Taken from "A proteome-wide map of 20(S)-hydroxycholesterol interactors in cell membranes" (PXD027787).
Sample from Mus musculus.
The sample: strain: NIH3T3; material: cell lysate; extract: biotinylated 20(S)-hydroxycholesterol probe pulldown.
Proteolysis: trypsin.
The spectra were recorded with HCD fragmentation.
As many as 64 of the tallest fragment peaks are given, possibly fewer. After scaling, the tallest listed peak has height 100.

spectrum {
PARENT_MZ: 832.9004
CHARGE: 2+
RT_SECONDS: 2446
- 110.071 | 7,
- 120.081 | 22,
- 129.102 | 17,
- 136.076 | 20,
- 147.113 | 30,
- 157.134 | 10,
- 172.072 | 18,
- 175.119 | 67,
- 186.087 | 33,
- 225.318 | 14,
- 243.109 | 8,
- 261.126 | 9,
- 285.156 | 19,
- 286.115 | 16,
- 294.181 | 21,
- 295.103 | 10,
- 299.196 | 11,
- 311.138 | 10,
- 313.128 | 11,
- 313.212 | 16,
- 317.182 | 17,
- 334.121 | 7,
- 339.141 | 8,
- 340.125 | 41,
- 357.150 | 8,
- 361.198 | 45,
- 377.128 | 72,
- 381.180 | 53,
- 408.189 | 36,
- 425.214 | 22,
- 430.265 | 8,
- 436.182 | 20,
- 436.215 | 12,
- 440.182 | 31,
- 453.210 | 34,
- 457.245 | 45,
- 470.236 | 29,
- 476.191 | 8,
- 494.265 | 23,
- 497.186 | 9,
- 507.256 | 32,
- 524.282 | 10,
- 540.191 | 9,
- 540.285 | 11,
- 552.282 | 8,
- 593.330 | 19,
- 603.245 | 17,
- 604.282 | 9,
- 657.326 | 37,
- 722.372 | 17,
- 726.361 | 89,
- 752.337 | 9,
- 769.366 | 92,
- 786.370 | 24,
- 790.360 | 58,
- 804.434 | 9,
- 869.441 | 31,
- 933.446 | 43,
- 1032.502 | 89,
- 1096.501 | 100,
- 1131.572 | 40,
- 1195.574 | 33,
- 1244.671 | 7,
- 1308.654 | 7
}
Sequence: ANGNLVYFEYIM[Oxidation]SK
Estimated confidence: 99%
Modifications: oxidation on M12
Formula: C76H113N17O23S
Calculated mass: 1663.7916 Da
Error: -3.2 ppm
Intensity explained: 52%
Bond coverage: 11 of 13
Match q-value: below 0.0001
Taxon: Mus musculus
Measured neutral mass: 1663.786 Da
Residues whose order the peaks leave open: A1-N2, M12-S13
Marked peaks: 1096.501 [y8], 1032.502 [y8-CH4SO], 381.180 [y3], 933.446 [y7], 340.125 [b4-NH3], 1131.572 [y9-CH4SO], 657.326 [y5], 453.210 [b5-NH3], 1195.574 [y9], 186.087 [b2], 869.441 [y7-CH4SO], 440.182 [YFE internal], 147.113 [y1], 470.236 [b5], 786.370 [y6], 494.265 [y4], 120.081 [immonium F], 136.076 [immonium Y], 285.156 [GNL internal], 593.330 [y5-CH4SO], 129.102 [y1-H2O], 603.245 [YFEY internal], 722.372 [y6-CH4SO], 317.182 [y3-CH4SO], 286.115 [NGN internal], 430.265 [y4-CH4SO], 357.150 [b4], 339.141 [b4-H2O], 243.109 [b3], 552.282 [b6-NH3], 1308.654 [y10]